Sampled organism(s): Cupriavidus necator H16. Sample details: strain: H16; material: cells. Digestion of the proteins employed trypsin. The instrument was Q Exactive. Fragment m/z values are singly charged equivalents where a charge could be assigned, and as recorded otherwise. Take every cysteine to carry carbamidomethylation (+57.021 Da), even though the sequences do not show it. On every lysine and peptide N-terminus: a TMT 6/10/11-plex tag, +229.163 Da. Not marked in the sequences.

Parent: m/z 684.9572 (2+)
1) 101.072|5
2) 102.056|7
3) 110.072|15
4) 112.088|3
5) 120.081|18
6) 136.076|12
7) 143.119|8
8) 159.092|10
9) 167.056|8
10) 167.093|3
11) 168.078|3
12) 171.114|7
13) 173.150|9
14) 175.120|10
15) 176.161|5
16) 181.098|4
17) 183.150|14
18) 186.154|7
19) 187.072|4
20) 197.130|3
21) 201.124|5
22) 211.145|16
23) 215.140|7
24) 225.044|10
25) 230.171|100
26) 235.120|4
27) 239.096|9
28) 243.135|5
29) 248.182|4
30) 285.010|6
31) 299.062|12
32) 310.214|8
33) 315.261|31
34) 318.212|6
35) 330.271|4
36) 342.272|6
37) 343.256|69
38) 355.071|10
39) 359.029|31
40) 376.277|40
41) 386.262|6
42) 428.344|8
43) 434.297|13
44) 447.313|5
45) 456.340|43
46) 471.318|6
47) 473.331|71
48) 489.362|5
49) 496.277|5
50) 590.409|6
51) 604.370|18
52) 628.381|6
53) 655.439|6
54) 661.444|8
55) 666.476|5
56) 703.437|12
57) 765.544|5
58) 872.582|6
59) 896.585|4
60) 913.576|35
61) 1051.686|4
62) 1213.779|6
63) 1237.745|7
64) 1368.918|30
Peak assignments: {"230.171": "whole tag", "473.331": "y2", "343.256": "b1", "456.340": "b2", "376.277": "y1", "913.576": "y6", "315.261": "a1", "604.370": "y3", "703.437": "y4", "428.344": "a2", "310.214": "int(PIV)", "666.476": "b4", "765.544": "b5", "896.585": "b6"}
Putative peptide: IIPIVMPK
Confidence: 99%
Runners-up: none
Precursor mass error: +1.3 ppm | Backbone bonds with an ion: 6 of 7 | Organism: Cupriavidus necator